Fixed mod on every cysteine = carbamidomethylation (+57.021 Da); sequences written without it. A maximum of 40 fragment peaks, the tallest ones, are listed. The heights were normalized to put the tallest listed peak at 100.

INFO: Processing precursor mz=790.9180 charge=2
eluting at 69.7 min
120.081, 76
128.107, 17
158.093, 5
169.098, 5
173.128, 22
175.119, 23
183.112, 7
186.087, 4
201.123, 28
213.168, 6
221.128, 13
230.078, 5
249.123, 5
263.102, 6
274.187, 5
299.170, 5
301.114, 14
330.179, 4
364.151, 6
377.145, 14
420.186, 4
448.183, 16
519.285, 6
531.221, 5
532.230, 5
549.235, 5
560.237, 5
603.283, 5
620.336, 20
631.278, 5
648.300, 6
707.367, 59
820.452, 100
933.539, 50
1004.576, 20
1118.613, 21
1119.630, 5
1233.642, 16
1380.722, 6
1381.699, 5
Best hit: VTFDNAIISTGSTVR
Estimated confidence: 99%
Elemental formula: C68H113N19O24; Precursor error: +0.5 ppm; Matched intensity: 90%; Cleavages seen: 11 of 14; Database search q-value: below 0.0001; Observed mass: 1579.821 Da
Peaks accounted for:
120.081,immonium F
158.093,y1-NH3
173.128,a2
175.119,y1
183.112,b2-H2O
186.087,internal-NA
201.123,b2
221.128,internal-TF-CO
230.078,internal-DN
249.123,internal-TF
263.102,internal-FD
274.187,y2
299.170,internal-NAI
301.114,internal-DNA
330.179,b3-H2O
364.151,internal-TFD
377.145,internal-FDN
448.183,internal-FDNA
519.285,y5
560.237,b5-NH3
620.336,y6
631.278,b6-NH3
648.300,b6
707.367,y7
820.452,y8
933.539,y9
1004.576,y10
1118.613,y11
1233.642,y12
1380.722,y13

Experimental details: The sample analysed here came from Microbacterium sp. LEw-1055. Sample details: strain: Viu22. For digestion, trypsin was used. Source instrument: Q Exactive HF.